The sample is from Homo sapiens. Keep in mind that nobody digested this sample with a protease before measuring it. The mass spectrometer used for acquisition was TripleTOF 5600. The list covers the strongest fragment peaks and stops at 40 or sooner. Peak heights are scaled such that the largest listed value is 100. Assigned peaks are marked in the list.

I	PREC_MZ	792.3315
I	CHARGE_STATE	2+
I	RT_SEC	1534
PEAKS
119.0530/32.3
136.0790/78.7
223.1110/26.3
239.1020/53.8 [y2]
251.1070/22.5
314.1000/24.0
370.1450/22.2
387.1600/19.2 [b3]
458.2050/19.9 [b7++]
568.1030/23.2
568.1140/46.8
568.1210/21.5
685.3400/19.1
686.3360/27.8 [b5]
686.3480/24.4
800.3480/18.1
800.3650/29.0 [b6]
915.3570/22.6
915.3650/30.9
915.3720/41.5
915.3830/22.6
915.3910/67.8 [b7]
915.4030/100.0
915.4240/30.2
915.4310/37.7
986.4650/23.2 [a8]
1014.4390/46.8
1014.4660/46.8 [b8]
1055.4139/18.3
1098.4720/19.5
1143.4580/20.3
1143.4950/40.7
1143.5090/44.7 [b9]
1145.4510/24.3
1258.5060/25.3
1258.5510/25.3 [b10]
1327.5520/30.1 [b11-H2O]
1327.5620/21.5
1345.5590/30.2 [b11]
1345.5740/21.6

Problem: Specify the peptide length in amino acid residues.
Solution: 13 residues in total.

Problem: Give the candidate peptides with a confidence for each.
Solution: DDRWINDVEDSYG
Probability correct: 99%

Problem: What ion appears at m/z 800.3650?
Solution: The ion b6 gives the peak at m/z 800.3650; it corresponds to the first 6 residues (DDRWIN), charge 1+.

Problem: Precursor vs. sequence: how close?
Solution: That is an error of -3.2 ppm, since the calculated m/z is 792.3341.